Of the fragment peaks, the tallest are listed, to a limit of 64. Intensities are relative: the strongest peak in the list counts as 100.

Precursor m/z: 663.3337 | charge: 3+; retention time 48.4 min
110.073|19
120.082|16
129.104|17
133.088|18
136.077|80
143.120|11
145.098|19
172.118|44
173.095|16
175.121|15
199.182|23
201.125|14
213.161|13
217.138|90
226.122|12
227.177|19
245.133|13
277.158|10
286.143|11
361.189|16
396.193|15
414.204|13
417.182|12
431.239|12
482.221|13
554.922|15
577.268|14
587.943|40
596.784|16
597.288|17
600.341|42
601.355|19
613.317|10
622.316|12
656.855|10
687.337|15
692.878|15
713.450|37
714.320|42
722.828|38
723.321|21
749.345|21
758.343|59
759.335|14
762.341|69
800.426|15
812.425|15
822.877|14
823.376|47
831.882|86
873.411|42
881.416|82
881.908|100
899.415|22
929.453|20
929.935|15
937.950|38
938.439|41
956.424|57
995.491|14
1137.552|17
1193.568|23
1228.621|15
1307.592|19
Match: LLVFAHDHVGHGQSEGER, almost certain, 99%
Molecular formula: C86H130N28O27
Calculated monoisotopic mass: 1986.9660 Da
Bonds covered: 13 of 17
Protein: Monoglyceride lipase (MGLL, Q99685)
Position in protein: 70-87
Taxon: Homo sapiens
Measured neutral mass: 1986.979 Da
Identified fragments:
imm. H: 110.073
imm. F: 120.082
y(1): 175.121
a(2): 199.182
b(2): 227.177
y(3): 361.189
y(15)^3: 554.922
y(5): 577.268
y(16)^3: 587.943
y(11)^2: 596.784
y(11)^2 iso1: 597.288
y(13)-NH3^2: 714.320
y(13)^2: 722.828
y(14)-H2O^2: 749.345
y(14)^2: 758.343
y(7): 762.341
y(15)-H2O^2: 822.877
y(15)-NH3^2: 823.376
y(15)^2: 831.882
y(16)^2: 881.416
y(8): 899.415
y(17)-NH3^2: 929.453
y(17)^2: 937.950
y(9): 956.424
y(12): 1307.592

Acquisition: The sample material stems from Homo sapiens. Method used for fragmentation: HCD.